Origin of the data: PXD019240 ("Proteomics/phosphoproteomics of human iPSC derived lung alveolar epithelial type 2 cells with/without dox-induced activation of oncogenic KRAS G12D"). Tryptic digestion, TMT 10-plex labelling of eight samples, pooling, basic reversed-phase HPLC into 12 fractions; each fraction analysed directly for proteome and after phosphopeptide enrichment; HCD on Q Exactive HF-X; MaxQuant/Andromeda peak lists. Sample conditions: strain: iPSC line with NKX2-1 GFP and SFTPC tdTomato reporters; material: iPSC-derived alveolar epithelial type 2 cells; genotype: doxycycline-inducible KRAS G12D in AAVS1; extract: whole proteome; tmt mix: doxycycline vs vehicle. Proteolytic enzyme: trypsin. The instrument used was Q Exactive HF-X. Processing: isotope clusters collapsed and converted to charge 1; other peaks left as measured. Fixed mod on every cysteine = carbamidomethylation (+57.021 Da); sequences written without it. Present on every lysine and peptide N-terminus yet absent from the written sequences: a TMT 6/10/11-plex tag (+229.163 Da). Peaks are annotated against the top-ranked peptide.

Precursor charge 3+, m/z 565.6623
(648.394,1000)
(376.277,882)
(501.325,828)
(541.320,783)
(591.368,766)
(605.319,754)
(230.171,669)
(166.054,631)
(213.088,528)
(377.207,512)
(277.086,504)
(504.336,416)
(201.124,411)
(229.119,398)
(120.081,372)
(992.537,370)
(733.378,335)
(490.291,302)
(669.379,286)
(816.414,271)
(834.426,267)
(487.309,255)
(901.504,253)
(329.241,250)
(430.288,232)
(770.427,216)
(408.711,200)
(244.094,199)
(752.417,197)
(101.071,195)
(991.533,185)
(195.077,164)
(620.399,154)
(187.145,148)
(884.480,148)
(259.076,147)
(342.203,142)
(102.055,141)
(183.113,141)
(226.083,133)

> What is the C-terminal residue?
Lysine (K).

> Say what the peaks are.
376.277 y1+ +K; 504.336 y2+ +Q; 591.368 y3+ +S; 329.241 b1+ +V; 430.288 b2+ +T; 501.325 b3+ +A; 648.394 b4+ +F; 991.533 b7+ +LDD; 487.309 y2-NH3+; 620.399 a4+; 101.071 immonium Q; 120.081 immonium F; 230.171 whole tag

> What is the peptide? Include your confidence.
VTAFLDDLSQK [very strong, 99%]

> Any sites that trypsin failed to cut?
There are none.

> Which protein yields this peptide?
Neurolysin, mitochondrial (NLN, Q9BYT8), residues 315 to 325.